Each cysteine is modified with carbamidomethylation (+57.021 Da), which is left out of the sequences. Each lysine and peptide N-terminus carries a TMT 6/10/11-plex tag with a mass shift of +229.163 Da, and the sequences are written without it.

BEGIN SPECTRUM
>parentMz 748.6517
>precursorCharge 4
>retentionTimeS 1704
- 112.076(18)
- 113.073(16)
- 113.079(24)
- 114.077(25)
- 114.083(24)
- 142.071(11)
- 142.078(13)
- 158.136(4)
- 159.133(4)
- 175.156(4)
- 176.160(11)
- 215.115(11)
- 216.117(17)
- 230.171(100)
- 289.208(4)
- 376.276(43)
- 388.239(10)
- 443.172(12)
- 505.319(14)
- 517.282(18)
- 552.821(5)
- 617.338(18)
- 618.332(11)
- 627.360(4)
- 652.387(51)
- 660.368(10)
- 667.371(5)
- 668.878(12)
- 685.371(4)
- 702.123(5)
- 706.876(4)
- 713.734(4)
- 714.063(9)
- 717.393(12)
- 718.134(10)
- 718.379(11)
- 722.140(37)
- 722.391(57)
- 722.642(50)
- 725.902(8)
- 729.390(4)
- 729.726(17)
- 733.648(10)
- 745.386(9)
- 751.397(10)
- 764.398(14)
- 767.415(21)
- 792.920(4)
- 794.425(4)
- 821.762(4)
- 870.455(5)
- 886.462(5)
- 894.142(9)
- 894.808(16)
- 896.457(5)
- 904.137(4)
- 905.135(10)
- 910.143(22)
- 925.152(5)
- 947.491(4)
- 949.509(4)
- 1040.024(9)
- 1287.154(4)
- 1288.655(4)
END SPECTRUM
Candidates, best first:
1) SAETEKEMANM(+15.99)KE(+14.02)E(+14.02)FEK, probability 80%
2) SAETEKEM(+15.99)ANMKE(+14.02)E(+14.02)FEK, probability 5%
Source protein: Myosin-1 (Myh1, Q5SX40) | Protein positions: 849-865
Fragment assignments, assuming the first: 376.276 -> y1, 505.319 -> y2, 652.387 -> y3, 388.239 -> b2, 517.282 -> b3, 618.332 -> b4, 552.821 -> b6(2+), 617.338 -> b7(2+), 718.379 -> b9(2+), 685.371 -> b12(3+), 289.208 -> a1, 230.171 -> cleaved tag

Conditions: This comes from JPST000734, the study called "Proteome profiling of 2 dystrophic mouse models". Organism(s): Mus musculus. Recorded for this sample: strain: C57BL/6 background; material: tibialis anterior muscle; health: mixed: healthy and Duchenne muscular dystrophy models; time: 80 weeks of age; multiplexed genotypes: wild type, mdx, mdx52 (3 mice each); fraction: IEF fraction 69. Proteins were cut into peptides with trypsin. Tandem mass spectra were obtained on Q Exactive by means of HCD fragmentation.